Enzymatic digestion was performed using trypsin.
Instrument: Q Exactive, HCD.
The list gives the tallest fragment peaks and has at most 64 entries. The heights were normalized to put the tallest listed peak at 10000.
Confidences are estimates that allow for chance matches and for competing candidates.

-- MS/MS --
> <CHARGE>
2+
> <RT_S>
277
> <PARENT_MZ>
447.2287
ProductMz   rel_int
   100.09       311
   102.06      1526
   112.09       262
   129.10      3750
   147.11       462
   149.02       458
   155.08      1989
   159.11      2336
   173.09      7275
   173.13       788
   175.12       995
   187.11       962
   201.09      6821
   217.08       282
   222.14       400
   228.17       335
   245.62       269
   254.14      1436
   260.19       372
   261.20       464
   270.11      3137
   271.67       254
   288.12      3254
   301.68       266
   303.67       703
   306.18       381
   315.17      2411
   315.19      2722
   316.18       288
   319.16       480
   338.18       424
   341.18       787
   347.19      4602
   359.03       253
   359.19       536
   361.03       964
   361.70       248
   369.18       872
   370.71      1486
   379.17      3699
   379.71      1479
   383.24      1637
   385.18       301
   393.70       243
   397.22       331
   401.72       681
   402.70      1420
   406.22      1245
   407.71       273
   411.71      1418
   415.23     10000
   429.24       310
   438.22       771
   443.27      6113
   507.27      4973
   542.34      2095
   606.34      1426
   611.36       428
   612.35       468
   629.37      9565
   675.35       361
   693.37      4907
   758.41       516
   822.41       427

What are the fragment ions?
mz,ion
175.12,y1 +R
379.17,y3 +GM(+15.99)
507.27,y4 +K
254.14,y4²⁺
606.34,y5 +V
303.67,y5²⁺
693.37,y6 +S
347.19,y6²⁺
822.41,y7 +E
411.71,y7²⁺
201.09,b2 +AE
288.12,b3 +S
443.27,y4-CH4SO
222.14,y4-CH4SO²⁺
245.62,y4-NH3²⁺
542.34,y5-CH4SO
271.67,y5-CH4SO²⁺
629.37,y6-CH4SO
675.35,y6-H2O
315.19,y6-CH4SO²⁺
338.18,y6-H2O²⁺
758.41,y7-CH4SO
379.71,y7-CH4SO²⁺
402.70,y7-H2O²⁺
270.11,b3-H2O
369.18,b4-H2O
173.09,a2
415.23,precursor-CH4SO²⁺
438.22,precursor-H2O²⁺
159.11,internal-SV-CO
187.11,internal-SV
217.08,internal-ES
228.17,internal-VK
102.06,imm. E
112.09,imm. R-NH3

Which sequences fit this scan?
AESVKGM(+15.99)R
Assignment confidence: 0.99

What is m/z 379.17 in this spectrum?
The signal at m/z 379.17 corresponds to y3, namely the last 3 residues (GMR), charge 1+.